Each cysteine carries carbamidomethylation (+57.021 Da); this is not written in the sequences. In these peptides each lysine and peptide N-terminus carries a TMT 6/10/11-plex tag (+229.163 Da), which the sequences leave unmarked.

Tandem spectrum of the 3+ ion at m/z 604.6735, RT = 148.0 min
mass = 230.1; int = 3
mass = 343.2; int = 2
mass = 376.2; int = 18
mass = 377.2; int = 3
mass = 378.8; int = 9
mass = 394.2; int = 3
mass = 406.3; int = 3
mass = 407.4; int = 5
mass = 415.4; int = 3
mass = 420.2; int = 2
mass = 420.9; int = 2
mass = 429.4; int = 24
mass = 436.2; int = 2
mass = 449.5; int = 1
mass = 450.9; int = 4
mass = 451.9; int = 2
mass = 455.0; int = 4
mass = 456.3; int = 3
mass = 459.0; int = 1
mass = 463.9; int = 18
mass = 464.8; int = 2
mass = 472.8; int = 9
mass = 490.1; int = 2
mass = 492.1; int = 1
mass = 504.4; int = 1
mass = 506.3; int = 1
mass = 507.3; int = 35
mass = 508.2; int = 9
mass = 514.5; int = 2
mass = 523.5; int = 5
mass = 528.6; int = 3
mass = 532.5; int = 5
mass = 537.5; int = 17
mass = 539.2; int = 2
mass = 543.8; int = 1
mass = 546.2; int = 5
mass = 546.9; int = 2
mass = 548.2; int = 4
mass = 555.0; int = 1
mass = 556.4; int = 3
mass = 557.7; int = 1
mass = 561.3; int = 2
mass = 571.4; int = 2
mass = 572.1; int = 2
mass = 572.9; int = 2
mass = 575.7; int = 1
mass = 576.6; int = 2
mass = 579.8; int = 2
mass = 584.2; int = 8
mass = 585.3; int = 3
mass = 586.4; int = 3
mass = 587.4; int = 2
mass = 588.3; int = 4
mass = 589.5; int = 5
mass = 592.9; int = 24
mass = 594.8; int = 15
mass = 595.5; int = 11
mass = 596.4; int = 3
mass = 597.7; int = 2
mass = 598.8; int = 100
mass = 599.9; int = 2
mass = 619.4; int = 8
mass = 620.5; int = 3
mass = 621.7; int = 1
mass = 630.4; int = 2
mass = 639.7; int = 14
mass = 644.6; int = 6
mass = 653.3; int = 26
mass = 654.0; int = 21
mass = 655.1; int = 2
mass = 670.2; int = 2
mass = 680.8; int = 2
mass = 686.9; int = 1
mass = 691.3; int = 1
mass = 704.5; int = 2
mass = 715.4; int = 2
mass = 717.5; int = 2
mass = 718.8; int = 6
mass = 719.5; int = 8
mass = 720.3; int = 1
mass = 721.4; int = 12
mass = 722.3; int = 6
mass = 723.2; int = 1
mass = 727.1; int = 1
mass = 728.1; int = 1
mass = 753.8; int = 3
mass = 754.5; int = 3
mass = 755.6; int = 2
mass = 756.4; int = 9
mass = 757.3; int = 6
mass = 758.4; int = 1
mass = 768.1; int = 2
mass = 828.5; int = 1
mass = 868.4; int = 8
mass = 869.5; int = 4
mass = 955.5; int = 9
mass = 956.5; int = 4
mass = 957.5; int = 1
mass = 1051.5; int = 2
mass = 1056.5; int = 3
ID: IIYHTSFDVMK
P(correct): 0.99
Formula: C79[13C]8H136N16[15N]2O21S | Theoretical neutral mass: 1811.0057 Da | Matched intensity: 59% | Backbone bonds with an ion: 8 of 10 | Stretches of unproven order: I1-I2, D8-V9
Peak labels: 376.2 [y1]; 377.2 [y1 M+1]; 378.8 [b4^2]; 429.4 [b5^2]; 456.3 [b2]; 463.9 [b6-18^2]; 472.8 [b6^2]; 507.3 [y2]; 508.2 [y2 M+1]; 537.5 [b7-18^2]; 594.8 [b8-18^2]; 598.8 [precursor-18^3]; 619.4 [b3]; 620.5 [b3 M+1]; 653.3 [b9^2]; 718.8 [b10^2]; 721.4 [y4]; 722.3 [y4 M+1]; 756.4 [b4]; 868.4 [y5]; 869.5 [y5 M+1]; 955.5 [y6]; 956.5 [y6 M+1]; 1056.5 [y7]

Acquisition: Biological source: Rattus norvegicus. Recorded for this sample: strain: Han Wistar (RjHan:WI); time: 12 weeks on diet; diet: CDAA and CSAA animals mixed in one TMT plex. For digestion, trypsin was used. Spectra were recorded on Orbitrap Fusion Lumos using CID fragmentation. Low-resolution MS/MS; allow 0.5 m/z on fragment masses.